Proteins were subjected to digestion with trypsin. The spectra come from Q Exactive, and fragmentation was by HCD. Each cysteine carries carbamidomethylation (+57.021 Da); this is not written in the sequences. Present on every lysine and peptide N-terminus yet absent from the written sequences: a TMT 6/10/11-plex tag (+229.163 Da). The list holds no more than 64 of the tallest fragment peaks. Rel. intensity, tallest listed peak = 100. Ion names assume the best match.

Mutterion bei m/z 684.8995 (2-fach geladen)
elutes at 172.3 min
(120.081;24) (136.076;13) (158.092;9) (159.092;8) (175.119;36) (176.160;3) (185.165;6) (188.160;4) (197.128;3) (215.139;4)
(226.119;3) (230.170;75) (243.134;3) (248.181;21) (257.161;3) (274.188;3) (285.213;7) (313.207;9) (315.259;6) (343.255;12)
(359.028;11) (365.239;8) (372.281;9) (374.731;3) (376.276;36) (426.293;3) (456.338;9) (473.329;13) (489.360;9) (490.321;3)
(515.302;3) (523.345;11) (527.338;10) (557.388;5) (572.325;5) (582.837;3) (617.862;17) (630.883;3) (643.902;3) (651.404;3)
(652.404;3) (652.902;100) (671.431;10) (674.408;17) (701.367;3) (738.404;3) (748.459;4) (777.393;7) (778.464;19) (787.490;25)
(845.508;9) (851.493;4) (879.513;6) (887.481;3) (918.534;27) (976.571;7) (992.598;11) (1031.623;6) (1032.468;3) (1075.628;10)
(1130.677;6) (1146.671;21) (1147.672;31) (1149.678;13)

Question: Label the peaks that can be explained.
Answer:
175.119  y1
274.188  y2
778.464  y6
879.513  y7
992.598  y8
738.404  b4
851.493  b5
158.092  y1-NH3
257.161  y2-NH3
426.293  b2-CH4SO
527.338  b3-CH4SO
674.408  b4-CH4SO
787.490  b5-CH4SO
918.534  b6-CH4SO
1031.623  b7-CH4SO
652.902  p-CH4SO++
120.081  immonium F
230.170  whole tag

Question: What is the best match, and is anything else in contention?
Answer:
  M[Oxidation]LTFLMLVR: very strong
Another precursor seems to contribute: ILTNFTGVMPPQFK, 3+, precursor 684.40. Ions: y1 376.276, b2 456.338, y2 523.345, b3 557.388, y3 651.404, b4 671.431, y4 748.459, y5 845.508, b7 976.571